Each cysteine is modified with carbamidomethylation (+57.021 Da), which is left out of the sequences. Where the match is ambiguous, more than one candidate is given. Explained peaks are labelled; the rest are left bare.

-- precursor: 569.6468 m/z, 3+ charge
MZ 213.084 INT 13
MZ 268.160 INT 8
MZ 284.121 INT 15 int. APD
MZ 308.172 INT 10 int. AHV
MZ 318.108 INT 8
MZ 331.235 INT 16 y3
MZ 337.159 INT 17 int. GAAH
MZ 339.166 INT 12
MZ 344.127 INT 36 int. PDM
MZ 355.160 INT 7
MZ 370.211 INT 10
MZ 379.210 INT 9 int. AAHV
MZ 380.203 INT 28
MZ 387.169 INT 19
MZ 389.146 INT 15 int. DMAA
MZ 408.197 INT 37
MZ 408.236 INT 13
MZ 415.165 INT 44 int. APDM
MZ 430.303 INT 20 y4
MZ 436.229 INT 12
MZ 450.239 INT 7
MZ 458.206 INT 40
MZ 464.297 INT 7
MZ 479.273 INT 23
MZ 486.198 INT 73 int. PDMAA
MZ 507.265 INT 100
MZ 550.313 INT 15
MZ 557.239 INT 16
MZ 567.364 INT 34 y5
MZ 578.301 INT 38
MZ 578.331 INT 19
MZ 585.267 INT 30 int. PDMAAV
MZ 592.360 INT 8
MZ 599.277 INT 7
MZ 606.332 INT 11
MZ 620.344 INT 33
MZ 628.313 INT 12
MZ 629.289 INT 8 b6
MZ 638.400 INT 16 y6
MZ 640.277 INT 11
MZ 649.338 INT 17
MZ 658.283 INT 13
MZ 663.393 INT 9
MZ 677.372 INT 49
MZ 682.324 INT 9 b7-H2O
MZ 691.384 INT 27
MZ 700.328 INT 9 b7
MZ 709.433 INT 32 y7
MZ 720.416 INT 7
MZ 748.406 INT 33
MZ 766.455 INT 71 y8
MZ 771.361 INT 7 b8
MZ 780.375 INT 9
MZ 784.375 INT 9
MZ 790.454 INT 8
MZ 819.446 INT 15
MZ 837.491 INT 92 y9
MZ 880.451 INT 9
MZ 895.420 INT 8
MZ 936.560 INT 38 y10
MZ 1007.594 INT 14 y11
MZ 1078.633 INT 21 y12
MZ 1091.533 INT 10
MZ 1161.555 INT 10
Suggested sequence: ITAPDMAAVAGAAHVAIK
ID confidence: 0.99
Theoretical neutral mass: 1705.9185 Da; Precursor mass error: +0.0 ppm; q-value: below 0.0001; Measured neutral mass: 1705.919 Da; Order not fixed by the main ion series: I1-M6, A16-K18

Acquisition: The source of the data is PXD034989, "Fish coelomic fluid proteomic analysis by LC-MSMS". Digestion of the proteins employed trypsin. The measurements were made on timsTOF Pro.